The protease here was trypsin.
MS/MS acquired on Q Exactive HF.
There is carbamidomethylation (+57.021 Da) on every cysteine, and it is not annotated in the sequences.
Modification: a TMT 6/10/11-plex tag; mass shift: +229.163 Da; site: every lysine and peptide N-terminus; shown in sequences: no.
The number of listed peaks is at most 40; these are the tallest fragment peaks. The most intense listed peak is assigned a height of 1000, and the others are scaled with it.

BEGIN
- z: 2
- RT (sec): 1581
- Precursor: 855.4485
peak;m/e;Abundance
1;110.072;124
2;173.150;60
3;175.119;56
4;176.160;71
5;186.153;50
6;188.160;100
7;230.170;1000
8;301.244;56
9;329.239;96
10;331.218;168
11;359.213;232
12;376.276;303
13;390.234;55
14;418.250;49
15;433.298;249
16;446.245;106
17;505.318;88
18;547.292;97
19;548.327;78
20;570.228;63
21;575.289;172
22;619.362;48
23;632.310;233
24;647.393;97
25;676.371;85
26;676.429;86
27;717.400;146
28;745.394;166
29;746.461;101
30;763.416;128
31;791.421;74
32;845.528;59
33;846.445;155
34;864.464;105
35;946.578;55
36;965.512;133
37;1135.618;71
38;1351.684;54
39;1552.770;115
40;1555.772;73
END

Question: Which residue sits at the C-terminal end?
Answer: Lysine, i.e. K.

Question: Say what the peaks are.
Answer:
m/z 230.17: intact tag
m/z 331.22: a1
m/z 359.21: b1
m/z 376.28: y1
m/z 418.25: a2
m/z 446.25: b2
m/z 505.32: y2
m/z 547.29: a3
m/z 575.29: b3
m/z 619.36: y3
m/z 632.31: b4
m/z 717.40: a5
m/z 745.39: b5
m/z 763.42: y5
m/z 846.45: b6
m/z 864.46: y6
m/z 965.51: y7
m/z 1135.62: y9
m/z 1351.68: y11

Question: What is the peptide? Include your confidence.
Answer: ESEGLTTSGNEK - 0.90

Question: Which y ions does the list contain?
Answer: y1, y2, y3, y5, y6, y7, y9 and y11.

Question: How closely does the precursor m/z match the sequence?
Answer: The m/z calculates to 855.4515, so the error is -3.5 ppm.

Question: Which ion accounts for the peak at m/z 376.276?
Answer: m/z 376.276 is due to y1, that is, the last residue (K), charge 1+.

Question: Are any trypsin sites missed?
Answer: Missed sites: 0.